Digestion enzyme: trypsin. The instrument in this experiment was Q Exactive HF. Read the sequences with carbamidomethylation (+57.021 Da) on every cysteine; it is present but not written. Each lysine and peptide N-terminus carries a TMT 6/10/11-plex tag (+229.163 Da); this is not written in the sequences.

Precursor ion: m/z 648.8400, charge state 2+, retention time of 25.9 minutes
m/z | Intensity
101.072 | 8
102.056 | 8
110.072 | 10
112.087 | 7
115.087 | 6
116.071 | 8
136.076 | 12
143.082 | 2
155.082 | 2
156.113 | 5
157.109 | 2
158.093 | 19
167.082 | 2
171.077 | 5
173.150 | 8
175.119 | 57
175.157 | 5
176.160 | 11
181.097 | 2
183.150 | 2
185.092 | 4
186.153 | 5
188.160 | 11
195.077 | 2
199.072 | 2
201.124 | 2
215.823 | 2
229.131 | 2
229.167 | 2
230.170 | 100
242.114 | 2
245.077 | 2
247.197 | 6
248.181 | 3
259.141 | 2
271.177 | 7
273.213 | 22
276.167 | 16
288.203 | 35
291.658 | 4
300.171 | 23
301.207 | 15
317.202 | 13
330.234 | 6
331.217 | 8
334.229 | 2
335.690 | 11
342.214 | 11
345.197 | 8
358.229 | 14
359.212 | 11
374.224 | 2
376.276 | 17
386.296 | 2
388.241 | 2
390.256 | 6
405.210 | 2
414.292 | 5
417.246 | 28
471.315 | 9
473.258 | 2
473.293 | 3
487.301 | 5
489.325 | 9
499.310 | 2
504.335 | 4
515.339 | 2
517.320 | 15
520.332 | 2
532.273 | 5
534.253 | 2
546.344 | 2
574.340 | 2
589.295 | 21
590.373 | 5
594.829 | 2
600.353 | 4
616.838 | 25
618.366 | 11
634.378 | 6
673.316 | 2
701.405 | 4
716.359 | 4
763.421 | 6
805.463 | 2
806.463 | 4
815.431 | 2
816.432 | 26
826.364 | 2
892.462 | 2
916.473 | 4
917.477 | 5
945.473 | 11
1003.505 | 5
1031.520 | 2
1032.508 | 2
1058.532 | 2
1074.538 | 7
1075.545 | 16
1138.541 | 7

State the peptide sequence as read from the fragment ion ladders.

Charge 2+ and m/z 648.8400 put the neutral mass of the precursor at 1295.665 Da.

y ladder (C-terminus first), start = water + proton (19.018):
y1 175.119: +156.101 = R
y2 276.167: +101.048 = T
y3 405.210: +129.043 = E
y4 534.253: +129.043 = E
y6 826.364: +292.111 = possibly E + Y
Subtract the last y ion from the whole peptide (MH+): 470.31 = possibly L/I + Q, after taking off the terminal +229.16

b ladder as read from the N-terminus, with a proton (1.007) as the base:
b1 358.229: +357.222 = Q with the terminal +229.16
b2 471.315: +113.086 = L/I
b3 634.378: +163.063 = Y
b4 763.421: +129.043 = E
b5 892.462: +129.041 = E
Subtracting water and the last b ion from MH+: 386.20 = a stretch that the mass alone does not identify

matched_peptide = QLYEEETR; calculated_mass = 1295.656 Da. The ladders do not distinguish L from I.

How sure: 0.99
Peak assignments: 230.170 -> tag ion, 175.119 -> y1, 158.093 -> y1-NH3, 276.167 -> y2, 358.229 -> b1, 136.076 -> immonium Y, 471.315 -> b2, 102.056 -> immonium E, 101.072 -> immonium Q, 112.087 -> immonium R-NH3, 634.378 -> b3, 330.234 -> a1, 763.421 -> b4, 892.462 -> b5, 157.109 -> y1-H2O, 405.210 -> y3, 259.141 -> y2-NH3, 826.364 -> y6, 534.253 -> y4